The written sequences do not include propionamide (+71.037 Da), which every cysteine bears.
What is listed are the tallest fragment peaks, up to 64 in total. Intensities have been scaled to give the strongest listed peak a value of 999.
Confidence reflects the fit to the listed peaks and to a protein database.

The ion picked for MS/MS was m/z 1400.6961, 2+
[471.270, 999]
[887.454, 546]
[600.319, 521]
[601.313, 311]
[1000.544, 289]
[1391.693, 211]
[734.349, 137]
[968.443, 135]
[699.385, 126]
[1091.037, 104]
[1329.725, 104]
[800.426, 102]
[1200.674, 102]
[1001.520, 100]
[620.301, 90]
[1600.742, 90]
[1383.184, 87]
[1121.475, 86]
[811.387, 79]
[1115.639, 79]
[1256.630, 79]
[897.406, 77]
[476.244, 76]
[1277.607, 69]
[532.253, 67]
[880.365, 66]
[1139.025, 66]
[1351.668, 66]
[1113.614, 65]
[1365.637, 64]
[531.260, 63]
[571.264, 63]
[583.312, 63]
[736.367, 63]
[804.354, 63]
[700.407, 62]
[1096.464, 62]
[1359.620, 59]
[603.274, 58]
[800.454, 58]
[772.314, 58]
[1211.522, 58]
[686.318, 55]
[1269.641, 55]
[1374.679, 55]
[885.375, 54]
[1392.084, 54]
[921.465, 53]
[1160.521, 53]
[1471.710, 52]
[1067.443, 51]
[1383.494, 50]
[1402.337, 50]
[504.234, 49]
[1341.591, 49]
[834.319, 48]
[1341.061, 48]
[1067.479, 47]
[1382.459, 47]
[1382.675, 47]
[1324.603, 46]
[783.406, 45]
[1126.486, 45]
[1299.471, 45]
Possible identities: {"VFQSSANYAENFIQ(deam)SIISTVEPAQR": 0.60, "VFQSSANYAEN(deam)FIQSIISTVEPAQR": 0.20, "VFQSSANYAENFIQSIISTVEPAQR as its M+1 isotope": 0.15}
Source protein: Phosphoglucomutase-1 (PGM1, P36871); Position in protein: 28-52
Annotation under the best match:
- y4, 471.27
- b5-18, 531.26
- y5, 600.32
- b6-17, 603.27
- b6, 620.30
- y6, 699.39
- b7, 734.35
- y7-17, 783.41
- y7, 800.43
- y8, 887.45
- b8, 897.41
- b9, 968.44
- y9, 1000.54
- y19^2, 1091.04
- y10, 1113.61
- y11, 1200.67
- b11, 1211.52
- y23^2, 1277.61
- y12, 1329.73
- b12-17, 1341.59
- precursor-18^2, 1391.69
- b13, 1471.71
- b14, 1600.74

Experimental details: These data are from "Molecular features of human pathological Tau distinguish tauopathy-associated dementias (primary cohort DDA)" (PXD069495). The sample derives from Homo sapiens. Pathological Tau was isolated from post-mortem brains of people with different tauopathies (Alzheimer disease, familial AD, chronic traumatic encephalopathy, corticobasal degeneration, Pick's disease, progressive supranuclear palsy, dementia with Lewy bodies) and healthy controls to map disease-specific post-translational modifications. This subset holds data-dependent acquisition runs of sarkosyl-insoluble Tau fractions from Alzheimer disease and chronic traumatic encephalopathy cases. Cleavage enzyme: trypsin. Instrument: timsTOF Pro.